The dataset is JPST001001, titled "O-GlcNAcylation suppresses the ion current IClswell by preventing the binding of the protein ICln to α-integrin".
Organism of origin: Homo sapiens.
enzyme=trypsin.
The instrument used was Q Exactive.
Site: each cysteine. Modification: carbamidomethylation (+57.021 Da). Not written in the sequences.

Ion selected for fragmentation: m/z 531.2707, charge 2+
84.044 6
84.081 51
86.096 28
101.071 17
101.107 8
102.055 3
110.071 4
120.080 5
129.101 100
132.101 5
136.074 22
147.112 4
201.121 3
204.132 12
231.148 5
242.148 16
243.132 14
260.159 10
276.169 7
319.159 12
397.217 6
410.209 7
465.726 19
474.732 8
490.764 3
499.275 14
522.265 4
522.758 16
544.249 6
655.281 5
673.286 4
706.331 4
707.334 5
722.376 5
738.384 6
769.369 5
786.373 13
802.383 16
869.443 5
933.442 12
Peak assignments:
mz,ion
84.08,K-17 immonium
86.10,L/I immonium
465.73,b7(2+)
101.07,Q immonium
522.76,prec-17(2+)
802.38,b6
242.15,y2-18
243.13,y2-17
499.28,prec-64(2+)
786.37,y6
933.44,y7
260.16,y2
101.11,a1
276.17,b2
397.22,y3
544.25,y4
738.38,b6-64
84.04,E-18 immonium
120.08,F immonium
869.44,y7-64
132.10,y1
655.28,y5-18
722.38,y6-64
110.07,H immonium
673.29,y5
522.27,prec-18(2+)
102.06,E immonium
Putative peptide: KFLEM[+15.9949]HQL (confidence 0.99)
Modifications: oxidation on M5 | Intensity explained: 62% | Backbone bonds with an ion: 7 of 7 | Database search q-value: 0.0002 | Protein match: Phosphoserine aminotransferase (PSAT1, Q9Y617) | Organism: Homo sapiens | Observed mass: 1060.527 Da | Order not fixed by the main ion series: none